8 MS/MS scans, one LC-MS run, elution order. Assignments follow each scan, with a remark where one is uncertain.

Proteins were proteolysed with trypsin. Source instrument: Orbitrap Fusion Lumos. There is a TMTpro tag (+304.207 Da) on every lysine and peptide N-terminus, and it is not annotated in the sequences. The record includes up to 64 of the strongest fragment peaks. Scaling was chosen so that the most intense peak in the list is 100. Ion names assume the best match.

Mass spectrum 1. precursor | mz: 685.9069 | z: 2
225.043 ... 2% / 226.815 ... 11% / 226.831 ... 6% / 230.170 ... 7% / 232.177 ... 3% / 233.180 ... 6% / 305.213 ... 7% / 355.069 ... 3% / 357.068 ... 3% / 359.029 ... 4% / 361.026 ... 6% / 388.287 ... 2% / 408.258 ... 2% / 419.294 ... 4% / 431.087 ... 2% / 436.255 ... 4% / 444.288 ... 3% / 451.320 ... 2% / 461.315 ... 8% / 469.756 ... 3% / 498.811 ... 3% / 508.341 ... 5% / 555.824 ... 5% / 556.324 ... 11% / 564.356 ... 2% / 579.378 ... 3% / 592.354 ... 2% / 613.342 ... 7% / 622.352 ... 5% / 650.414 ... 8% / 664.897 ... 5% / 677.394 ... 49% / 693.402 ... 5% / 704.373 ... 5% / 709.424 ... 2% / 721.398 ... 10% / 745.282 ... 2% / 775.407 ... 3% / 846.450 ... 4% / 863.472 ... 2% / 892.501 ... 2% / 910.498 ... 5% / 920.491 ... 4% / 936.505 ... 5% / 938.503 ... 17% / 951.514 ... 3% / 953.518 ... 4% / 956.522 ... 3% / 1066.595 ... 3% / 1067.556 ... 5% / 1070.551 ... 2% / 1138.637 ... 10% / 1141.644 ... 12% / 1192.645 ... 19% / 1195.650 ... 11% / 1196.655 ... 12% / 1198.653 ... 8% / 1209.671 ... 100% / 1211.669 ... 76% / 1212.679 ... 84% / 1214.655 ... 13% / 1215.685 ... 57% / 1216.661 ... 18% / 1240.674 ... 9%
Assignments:
y1	451.320
y2	508.341
y3	579.378
y4	650.414
y6	910.498
b1	461.315
b2	592.354
b3	721.398
b5	863.472
b6	920.491
b3-NH3	704.373
b4-NH3	775.407
b5-NH3	846.450
a2	564.356
a3	693.402
a6	892.501
prec-NH3^2+	677.394
intact tag	305.213
ID: RMEAAGK
Conf.: 80%

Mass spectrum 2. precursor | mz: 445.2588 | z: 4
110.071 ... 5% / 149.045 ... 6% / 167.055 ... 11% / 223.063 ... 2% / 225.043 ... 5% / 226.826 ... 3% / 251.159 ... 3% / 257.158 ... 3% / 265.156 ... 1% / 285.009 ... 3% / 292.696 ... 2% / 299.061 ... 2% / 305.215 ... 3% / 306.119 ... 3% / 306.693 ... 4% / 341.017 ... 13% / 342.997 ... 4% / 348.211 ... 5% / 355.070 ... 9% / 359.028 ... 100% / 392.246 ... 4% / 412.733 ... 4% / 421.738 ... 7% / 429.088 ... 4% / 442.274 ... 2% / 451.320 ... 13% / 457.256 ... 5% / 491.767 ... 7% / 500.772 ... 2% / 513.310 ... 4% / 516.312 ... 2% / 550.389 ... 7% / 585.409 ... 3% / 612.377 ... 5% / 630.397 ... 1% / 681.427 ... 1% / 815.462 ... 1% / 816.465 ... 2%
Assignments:
y1	451.320
y2	550.389
y3	681.427
b1	442.274
b2	513.310
b2^2+	257.158
b3	612.377
b3^2+	306.693
b5^2+	421.738
b6^2+	457.256
b7^2+	500.772
b4-H2O^2+	348.211
b5-H2O^2+	412.733
b7-H2O^2+	491.767
H immonium	110.071
intact tag	305.215
ID: HAVTEASPMVK
Conf.: 99%
Molecular formula: C66[13C]14H134N16[15N]4O22S
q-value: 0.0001
Order not shown by the fragments: T4-E5

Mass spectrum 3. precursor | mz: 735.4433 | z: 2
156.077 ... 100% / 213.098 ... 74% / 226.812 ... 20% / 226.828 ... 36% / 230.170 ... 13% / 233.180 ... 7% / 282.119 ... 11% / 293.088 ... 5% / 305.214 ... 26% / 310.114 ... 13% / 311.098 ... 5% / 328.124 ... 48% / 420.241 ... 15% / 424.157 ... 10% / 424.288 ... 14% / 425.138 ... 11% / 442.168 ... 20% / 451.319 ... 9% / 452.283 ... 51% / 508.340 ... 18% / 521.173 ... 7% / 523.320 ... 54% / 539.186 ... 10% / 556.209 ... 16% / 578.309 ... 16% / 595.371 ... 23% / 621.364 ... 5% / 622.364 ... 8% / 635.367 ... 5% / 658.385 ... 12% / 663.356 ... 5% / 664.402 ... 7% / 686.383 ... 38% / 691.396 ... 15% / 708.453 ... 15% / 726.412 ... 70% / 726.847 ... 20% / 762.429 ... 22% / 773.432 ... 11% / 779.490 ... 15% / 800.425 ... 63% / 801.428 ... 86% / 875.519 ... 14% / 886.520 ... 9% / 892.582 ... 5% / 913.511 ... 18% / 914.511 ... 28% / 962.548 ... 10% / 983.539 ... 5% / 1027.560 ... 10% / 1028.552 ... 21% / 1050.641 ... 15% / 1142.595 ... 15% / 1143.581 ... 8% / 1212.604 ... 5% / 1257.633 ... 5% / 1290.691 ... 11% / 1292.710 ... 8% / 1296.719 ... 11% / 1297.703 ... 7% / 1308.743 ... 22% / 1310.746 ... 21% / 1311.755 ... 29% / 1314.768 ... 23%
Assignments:
y1	451.319
y2	508.340
y3	595.371
y4	708.453
y5	779.490
y6	892.582
y8	1050.641
b1	420.241
b3	578.309
b4	691.396
b5	762.429
b6	875.519
b7	962.548
intact tag	305.214
ID: DGTIALSGK
Conf.: 90%
Molecular formula: C52[13C]14H114N12[15N]4O20
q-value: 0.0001
Order not shown by the fragments: G2-T3

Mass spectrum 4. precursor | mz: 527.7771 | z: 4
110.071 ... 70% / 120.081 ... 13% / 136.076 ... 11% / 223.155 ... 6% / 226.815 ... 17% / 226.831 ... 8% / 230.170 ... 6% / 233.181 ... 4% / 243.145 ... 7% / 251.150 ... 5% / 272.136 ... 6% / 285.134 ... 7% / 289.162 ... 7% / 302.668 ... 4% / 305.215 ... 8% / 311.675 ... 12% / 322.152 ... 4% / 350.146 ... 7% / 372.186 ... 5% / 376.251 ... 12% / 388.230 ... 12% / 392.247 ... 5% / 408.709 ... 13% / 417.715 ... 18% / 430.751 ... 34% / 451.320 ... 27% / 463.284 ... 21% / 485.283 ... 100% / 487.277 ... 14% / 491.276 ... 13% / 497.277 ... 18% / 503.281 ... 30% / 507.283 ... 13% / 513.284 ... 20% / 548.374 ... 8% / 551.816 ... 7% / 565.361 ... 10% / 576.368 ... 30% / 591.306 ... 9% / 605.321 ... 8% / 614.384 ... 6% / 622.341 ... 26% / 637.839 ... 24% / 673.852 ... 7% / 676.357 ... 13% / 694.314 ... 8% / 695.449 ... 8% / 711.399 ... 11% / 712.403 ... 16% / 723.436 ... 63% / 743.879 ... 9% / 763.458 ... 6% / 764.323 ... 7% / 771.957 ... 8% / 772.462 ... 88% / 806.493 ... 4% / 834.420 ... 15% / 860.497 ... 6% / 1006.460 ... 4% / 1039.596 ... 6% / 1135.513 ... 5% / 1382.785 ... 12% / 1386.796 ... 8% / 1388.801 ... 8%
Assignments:
y2	289.162
y3	388.230
y4	485.283
y4^2+	243.145
y5	622.341
y5^2+	311.675
y7	834.420
y7^2+	417.715
y10	1135.513
b1	376.251
b2	463.284
b3	576.368
b4	723.436
b5	860.497
b5^2+	430.751
b7^2+	551.816
b9^2+	637.839
b11^2+	743.879
y2-NH3	272.136
y5-NH3	605.321
y7-H2O^2+	408.709
a3	548.374
HI-CO internal	223.155
HI internal	251.150
FH internal	285.134
PDH internal	350.146
H immonium	110.071
F immonium	120.081
intact tag	305.215
ID: ASIFHIEGDPDHPVNR
Conf.: 99%
Molecular formula: C87[13C]7H143N25[15N]2O28
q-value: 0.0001
Order not shown by the fragments: G8-D9, P10-D11, N15-R16

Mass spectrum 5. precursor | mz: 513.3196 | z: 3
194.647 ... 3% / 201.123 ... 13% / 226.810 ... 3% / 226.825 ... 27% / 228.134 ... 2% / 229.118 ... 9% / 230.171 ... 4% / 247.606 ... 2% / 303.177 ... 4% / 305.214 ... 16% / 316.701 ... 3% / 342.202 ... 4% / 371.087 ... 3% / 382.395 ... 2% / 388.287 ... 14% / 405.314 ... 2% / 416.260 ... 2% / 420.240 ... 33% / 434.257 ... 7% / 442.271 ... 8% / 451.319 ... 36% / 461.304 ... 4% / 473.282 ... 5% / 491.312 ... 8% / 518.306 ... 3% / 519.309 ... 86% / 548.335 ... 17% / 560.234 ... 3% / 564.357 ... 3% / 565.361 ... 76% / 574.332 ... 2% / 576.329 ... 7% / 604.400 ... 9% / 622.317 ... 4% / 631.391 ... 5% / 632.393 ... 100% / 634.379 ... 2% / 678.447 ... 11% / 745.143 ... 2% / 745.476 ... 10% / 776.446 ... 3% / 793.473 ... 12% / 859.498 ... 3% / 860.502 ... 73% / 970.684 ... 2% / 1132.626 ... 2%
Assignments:
y1	451.319
y2	565.361
y3	678.447
y4	793.473
b1	420.240
b2	519.309
b3	632.393
b4	745.476
b5	860.502
y2-NH3	548.335
y4-NH3	776.446
a2	491.312
a3	604.400
LD-CO internal	201.123
IN internal	228.134
LD internal	229.118
LLD internal	342.202
intact tag	305.214
ID: DVLLDINK
Conf.: 99%
Molecular formula: C57[13C]14H122N12[15N]4O20
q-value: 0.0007
Order not shown by the fragments: none

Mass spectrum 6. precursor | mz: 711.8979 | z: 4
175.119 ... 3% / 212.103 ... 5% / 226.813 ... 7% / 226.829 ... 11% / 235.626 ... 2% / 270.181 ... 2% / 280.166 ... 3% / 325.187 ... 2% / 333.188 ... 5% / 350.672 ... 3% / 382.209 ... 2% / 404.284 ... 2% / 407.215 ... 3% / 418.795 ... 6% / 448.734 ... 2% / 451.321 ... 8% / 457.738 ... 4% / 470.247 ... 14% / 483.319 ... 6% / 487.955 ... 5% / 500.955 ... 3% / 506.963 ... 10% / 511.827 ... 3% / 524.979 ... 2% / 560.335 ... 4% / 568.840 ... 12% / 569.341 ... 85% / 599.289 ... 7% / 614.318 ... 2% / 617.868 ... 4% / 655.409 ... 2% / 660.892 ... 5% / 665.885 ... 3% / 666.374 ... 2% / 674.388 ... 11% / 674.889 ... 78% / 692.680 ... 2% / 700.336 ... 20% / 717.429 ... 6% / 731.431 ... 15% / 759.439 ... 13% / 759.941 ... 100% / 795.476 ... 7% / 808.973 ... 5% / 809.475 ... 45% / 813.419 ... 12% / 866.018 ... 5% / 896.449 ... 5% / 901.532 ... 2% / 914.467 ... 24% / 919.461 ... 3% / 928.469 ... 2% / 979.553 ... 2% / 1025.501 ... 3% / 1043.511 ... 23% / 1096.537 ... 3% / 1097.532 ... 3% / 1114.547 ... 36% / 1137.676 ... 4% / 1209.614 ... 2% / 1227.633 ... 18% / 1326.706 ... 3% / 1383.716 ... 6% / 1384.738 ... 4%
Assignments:
y1	175.119
y3	333.188
y4	470.247
y4^2+	235.626
y5	599.289
y6	700.336
y6^2+	350.672
y7	813.419
y7^2+	407.215
y8	914.467
y8^2+	457.738
y9	1043.511
y10	1114.547
y11	1227.633
y11^2+	614.318
y12	1326.706
y13	1383.716
b1	404.284
b2^2+	418.795
b3^2+	483.319
b4^2+	511.827
b5	1137.676
b5^2+	569.341
b6^2+	617.868
b7^2+	674.889
b8^2+	731.431
b9^2+	759.941
b10^2+	809.475
b11^2+	866.018
b12^2+	901.532
y8-H2O	896.449
y8-H2O^2+	448.734
y9-H2O	1025.501
y10-H2O	1096.537
y11-H2O	1209.614
b5-H2O^2+	560.335
b7-H2O^2+	665.885
b7-NH3^2+	666.374
PN internal	212.103
LGV internal	270.181
PNL internal	325.187
PNLG internal	382.209
y10-H2O M+1	1097.532
ID: VKEGDPNLGVIAETLTEHGTR
Conf.: 99%
Molecular formula: C111[13C]14H208N30[15N]4O40
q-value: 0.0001
Order not shown by the fragments: G19-T20

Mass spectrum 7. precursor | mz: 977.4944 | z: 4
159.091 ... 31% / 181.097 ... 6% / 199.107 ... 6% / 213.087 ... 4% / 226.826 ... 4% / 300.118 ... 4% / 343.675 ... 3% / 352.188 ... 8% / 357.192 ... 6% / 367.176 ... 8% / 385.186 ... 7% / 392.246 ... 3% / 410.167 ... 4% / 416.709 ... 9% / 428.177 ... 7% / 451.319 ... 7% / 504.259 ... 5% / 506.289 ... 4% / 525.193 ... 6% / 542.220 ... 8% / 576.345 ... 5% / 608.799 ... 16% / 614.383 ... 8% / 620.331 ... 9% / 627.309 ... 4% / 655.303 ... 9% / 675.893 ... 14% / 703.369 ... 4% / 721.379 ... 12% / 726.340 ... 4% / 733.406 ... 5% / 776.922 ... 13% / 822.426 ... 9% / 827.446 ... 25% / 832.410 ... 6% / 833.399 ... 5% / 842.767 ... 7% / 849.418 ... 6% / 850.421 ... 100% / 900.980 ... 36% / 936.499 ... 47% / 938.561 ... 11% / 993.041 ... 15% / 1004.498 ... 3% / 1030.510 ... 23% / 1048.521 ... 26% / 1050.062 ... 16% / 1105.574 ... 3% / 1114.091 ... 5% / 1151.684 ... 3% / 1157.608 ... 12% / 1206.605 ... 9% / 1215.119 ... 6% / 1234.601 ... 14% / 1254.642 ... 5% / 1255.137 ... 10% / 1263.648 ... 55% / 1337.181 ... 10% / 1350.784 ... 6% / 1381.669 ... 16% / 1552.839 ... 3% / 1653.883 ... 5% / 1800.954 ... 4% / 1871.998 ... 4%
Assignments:
y1	451.319
y2	614.383
y5	938.561
y7	1151.684
y7^2+	576.345
y9	1350.784
y9^2+	675.893
y10^2+	733.406
y11	1552.839
y11^2+	776.922
y12	1653.883
y12^2+	827.446
y13	1800.954
y13^2+	900.980
y14	1871.998
y14^2+	936.499
y15^2+	993.041
y16^2+	1050.062
y17^2+	1114.091
y18^2+	1157.608
y19^2+	1215.119
y20^2+	1263.648
y20^3+	842.767
y21^2+	1337.181
b1	392.246
b2	506.289
b3	620.331
b4	721.379
b5	850.421
b7	1048.521
b8	1234.601
b9	1381.669
y17-NH3^2+	1105.574
y19-NH3^2+	1206.605
y20-H2O^2+	1254.642
y20-NH3^2+	1255.137
b4-H2O	703.369
b5-H2O	832.410
b5-NH3	833.399
b7-H2O	1030.510
a5	822.426
PT-H2O internal	181.097
PT internal	199.107
PD internal	213.087
PDS internal	300.118
PTW-H2O internal	367.176
PTW internal	385.186
PDSQ internal	428.177
PDSQN internal	542.220
PDSQNL internal	655.303
W immonium	159.091
ID: SNNTEPTWFPDSQNLAFTSDQAGRPQVYK
Conf.: 99%
Molecular formula: C161[13C]14H262N42[15N]4O55
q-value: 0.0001
Order not shown by the fragments: P6-T7, Q21-A22, G23-R24, P25-V27

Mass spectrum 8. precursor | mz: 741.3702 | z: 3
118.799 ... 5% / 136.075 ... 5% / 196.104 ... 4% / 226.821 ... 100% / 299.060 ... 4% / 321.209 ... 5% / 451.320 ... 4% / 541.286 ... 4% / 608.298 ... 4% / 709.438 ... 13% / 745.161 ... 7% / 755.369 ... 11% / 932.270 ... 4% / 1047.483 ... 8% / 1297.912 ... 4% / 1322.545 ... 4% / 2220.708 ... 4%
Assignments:
y1	451.320
b3	608.298
b4	755.369
b6	1047.483
Y immonium	136.075
ID: MGDFYELFYDDAK
Conf.: 90%
Molecular formula: C91[13C]14H150N16[15N]4O30S
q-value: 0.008
Order not shown by the fragments: M1-D3, Y5-E6, L7-A12